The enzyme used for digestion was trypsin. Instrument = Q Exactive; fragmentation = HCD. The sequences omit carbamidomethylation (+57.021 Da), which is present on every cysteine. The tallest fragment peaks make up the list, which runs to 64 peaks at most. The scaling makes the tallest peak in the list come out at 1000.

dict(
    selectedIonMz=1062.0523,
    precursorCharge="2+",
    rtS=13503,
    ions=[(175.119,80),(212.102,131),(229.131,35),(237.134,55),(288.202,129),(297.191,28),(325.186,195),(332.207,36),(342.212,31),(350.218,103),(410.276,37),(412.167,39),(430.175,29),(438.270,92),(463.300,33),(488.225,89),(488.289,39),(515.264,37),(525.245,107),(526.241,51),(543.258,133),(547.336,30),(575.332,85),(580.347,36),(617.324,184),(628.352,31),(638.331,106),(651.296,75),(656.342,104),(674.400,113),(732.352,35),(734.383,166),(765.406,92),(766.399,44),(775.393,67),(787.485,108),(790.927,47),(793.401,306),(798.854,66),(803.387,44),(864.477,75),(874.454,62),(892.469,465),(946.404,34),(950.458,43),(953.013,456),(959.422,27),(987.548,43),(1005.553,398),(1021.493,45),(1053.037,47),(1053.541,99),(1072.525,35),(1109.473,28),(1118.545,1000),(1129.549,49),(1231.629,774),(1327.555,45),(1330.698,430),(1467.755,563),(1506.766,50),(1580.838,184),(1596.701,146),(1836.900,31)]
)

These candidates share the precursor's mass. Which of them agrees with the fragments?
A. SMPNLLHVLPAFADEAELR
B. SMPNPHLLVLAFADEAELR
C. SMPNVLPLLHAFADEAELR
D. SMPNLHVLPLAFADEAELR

A, i.e. SMPNLLHVLPAFADEAELR.

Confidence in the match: 0.99
Assigned peaks: y1+ = 175.119; y2+ = 288.202; y5+ = 617.324; y6+ = 732.352; y7+ = 803.387; y8+ = 950.458; y9+ = 1021.493; y10+ = 1118.545; y11+ = 1231.629; y12+ = 1330.698; y13+ = 1467.755; y13++ = 734.383; y14+ = 1580.838; y14++ = 790.927; y17++ = 953.013; b4+ = 430.175; b5+ = 543.258; b6+ = 656.342; b7+ = 793.401; b8+ = 892.469; b9+ = 1005.553; b14+ = 1506.766; b4-H2O+ = 412.167; b5-H2O+ = 525.245; b6-H2O+ = 638.331; b7-H2O+ = 775.393; b8-H2O+ = 874.454; b9-H2O+ = 987.548; a5+ = 515.264; a6+ = 628.352; a7+ = 765.406; a8+ = 864.477; precursor-H2O++ = 1053.037; precursor-NH3++ = 1053.541; internal PN = 212.102; internal HV = 237.134; internal PNL = 325.186; internal LHV = 350.218; internal PNLL = 438.270; internal LLHV = 463.300; internal PNLLH = 575.332; internal PNLLHV = 674.400